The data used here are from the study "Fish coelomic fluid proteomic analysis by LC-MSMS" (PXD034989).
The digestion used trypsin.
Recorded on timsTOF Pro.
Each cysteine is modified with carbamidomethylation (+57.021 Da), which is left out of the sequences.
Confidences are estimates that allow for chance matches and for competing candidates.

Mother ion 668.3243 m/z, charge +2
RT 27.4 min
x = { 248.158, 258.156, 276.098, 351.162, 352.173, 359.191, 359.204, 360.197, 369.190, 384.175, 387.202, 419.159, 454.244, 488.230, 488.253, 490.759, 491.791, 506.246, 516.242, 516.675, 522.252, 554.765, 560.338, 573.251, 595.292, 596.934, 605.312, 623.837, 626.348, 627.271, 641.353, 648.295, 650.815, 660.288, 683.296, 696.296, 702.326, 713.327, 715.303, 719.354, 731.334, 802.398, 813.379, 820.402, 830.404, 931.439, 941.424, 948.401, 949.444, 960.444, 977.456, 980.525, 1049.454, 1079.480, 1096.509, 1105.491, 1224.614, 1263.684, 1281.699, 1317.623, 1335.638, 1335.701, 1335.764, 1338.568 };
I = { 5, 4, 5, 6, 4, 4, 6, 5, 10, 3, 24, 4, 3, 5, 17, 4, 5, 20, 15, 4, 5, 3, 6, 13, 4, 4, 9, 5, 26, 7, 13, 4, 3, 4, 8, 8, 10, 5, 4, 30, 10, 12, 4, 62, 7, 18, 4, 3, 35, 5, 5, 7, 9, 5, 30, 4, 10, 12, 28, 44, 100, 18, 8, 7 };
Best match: [Gln->pyro-Glu]-QKFETNVEETK (0.99)
Chemical formula: C58H90N14O22
Theoretical neutral mass: 1334.6354 Da
Precursor mass error: -1.0 ppm
Matched intensity: 59%
Backbone bonds with an ion: 8 of 10
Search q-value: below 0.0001
Source protein: Apolipoprotein A-I-like (LOC113049064, A0A6P6K3S7)
Residues: 170-180
Assignments: 1335.638 is precursor; 820.402 is y7; 949.444 is y8; 719.354 is y6; 1096.509 is y9; 387.202 is b3; 506.246 is y4; 931.439 is y8-H2O; 488.253 is a4; 516.242 is b4; 802.398 is y7-H2O; 1224.614 is y10; 731.334 is b6; 369.190 is b3-H2O; 702.326 is y6-NH3; 605.312 is y5; 830.404 is b7; 359.204 is a3; 1079.480 is y9-NH3; 248.158 is y2; 713.327 is b6-H2O; 488.230 is y4-H2O; 359.191 is y3-H2O; 813.379 is b7-NH3; 941.424 is b8-H2O